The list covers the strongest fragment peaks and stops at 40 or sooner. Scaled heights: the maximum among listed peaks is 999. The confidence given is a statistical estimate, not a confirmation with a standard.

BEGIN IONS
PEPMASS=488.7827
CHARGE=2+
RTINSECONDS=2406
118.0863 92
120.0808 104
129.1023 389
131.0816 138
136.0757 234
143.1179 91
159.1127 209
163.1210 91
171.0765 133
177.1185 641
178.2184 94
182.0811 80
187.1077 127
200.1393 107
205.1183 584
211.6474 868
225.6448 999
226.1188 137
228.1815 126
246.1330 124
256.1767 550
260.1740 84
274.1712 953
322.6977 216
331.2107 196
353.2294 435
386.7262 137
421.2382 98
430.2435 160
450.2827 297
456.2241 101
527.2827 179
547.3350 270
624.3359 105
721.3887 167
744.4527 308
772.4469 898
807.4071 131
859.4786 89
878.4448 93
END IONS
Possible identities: {"RVPPPPQSV": 0.99}
Modifications: none
Monoisotopic mass: 975.5502 Da
Error: +0.7 ppm
Intensity explained: 64%
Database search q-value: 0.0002
Source protein: SHC-transforming protein 1 (SHC1, P29353)
Position in protein: 469-477
Marked peaks:
225.6448 b4++
274.1712 b5++
772.4469 b7
205.1183 y2
256.1767 b2
353.2294 b3
744.4527 a7
450.2827 b4
547.3350 b5
322.6977 b6++
527.2827 y5
721.3887 y7
430.2435 b8++
386.7262 b7++
226.1188 int(PQ)
187.1077 y2-H2O
228.1815 a2
624.3359 y6
421.2382 b8-H2O++
118.0863 y1
859.4786 b8

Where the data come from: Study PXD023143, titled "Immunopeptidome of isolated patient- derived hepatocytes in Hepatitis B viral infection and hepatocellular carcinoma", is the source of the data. The biological source of the sample is Homo sapiens. Experimental condition: extract: HLA-I bound peptides (immunoprecipitation). These peptides were analyzed without prior protease digestion. The spectra come from Orbitrap Fusion Lumos, and fragmentation was by HCD.